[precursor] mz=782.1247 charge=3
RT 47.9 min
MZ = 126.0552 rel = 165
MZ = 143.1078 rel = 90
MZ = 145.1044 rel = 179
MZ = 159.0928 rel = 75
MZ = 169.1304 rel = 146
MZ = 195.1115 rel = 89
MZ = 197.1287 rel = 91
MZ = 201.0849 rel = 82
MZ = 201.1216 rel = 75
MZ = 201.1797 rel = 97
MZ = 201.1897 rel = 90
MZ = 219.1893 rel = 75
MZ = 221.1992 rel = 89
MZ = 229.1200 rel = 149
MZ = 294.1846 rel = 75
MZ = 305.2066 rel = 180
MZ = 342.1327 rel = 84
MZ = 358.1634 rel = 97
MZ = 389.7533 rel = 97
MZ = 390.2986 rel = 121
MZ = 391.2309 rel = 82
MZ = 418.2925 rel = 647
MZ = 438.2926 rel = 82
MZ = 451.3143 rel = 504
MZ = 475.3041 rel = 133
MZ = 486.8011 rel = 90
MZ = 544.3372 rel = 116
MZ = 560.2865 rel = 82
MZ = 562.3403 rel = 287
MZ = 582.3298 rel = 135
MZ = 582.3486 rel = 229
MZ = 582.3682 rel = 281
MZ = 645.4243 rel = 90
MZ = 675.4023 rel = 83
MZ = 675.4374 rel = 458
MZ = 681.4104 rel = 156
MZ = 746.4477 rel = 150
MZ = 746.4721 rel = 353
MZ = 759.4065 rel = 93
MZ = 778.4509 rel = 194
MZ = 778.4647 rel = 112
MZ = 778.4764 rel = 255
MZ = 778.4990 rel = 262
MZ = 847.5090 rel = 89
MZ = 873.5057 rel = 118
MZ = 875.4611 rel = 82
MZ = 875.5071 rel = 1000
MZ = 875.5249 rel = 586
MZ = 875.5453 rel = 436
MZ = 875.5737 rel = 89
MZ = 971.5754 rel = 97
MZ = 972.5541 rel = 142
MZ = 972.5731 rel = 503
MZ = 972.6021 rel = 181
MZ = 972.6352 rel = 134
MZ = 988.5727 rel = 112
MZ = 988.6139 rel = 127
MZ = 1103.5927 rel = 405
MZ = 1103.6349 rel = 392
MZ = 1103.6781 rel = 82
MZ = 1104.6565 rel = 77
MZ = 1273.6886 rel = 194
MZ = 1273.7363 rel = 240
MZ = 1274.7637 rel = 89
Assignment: (itraq8)-LGSIAEIDLGVPPPVMK(itraq8) (high, 99%)
Molecular formula: C93[13C]14H182N24[15N]2O29S
Theoretical neutral mass: 2343.3697 Da
Explained intensity: 54%
Source protein: Arsenite-resistance protein 2 (SRRT, A0ABI7W8R1)
Residues: 133-149
Precursor neutral mass: 2343.352 Da
Order not shown by the fragments: G2-S3, L9-G10, P14-V15
Interpreted peaks:
m/z 875.5071: b6
m/z 418.2925: b1
m/z 875.5249: y5
m/z 451.3143: y1
m/z 972.5731: y6
m/z 675.4374: b4
m/z 1103.6349: b8
m/z 746.4721: b5
m/z 562.3403: b3
m/z 582.3682: y2
m/z 778.4764: y4
m/z 1273.7363: b10
m/z 229.1200: internal ID
m/z 988.6139: b7
m/z 390.2986: a1
m/z 544.3372: b3-H2O
m/z 358.1634: internal EID
m/z 197.1287: internal VP
m/z 486.8011: y6^2
m/z 195.1115: internal PP
m/z 201.0849: internal AE
m/z 391.2309: internal VPPP
m/z 201.1216: internal SI

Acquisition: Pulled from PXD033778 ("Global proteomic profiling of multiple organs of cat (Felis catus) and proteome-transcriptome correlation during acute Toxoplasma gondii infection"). The sample under study is from Felis catus. Sample details: time: 7 days post-infection. Enzyme: trypsin. Data acquired on TripleTOF 5600.